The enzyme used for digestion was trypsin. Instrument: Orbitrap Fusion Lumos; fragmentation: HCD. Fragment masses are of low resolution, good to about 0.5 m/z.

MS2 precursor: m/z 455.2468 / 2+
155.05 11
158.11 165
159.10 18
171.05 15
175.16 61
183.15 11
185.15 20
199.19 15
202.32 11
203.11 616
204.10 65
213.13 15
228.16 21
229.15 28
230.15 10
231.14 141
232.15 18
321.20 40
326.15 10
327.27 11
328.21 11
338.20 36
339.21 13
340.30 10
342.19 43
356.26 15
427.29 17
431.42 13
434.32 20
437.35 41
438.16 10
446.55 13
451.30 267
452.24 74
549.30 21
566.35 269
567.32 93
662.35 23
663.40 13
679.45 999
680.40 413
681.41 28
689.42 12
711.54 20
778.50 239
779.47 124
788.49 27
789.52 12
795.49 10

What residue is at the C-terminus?
Residue: arginine (R).

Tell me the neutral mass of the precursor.
Neutral mass: 908.479 Da; formula: (m/z − 1.00728) × 2.

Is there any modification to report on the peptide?
None.

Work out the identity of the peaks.
175.16 y_1 +R
338.20 y_2 +Y
451.30 y_3 +L
566.35 y_4 +D
679.45 y_5 +L
778.50 y_6 +V
231.14 b_2 +MV
158.11 y_1-NH3
321.20 y_2-NH3
434.32 y_3-NH3
549.30 y_4-NH3
662.35 y_5-NH3
203.11 a_2
452.24 y_3 M+1
567.32 y_4 M+1
663.40 y_5-NH3 M+1
680.40 y_5 M+1
779.47 y_6 M+1

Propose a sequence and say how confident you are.
MVLDLYR
Estimated confidence: 0.99

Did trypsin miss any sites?
There are none.

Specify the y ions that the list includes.
y1, y2, y3, y4, y5 and y6.

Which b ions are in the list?
b2.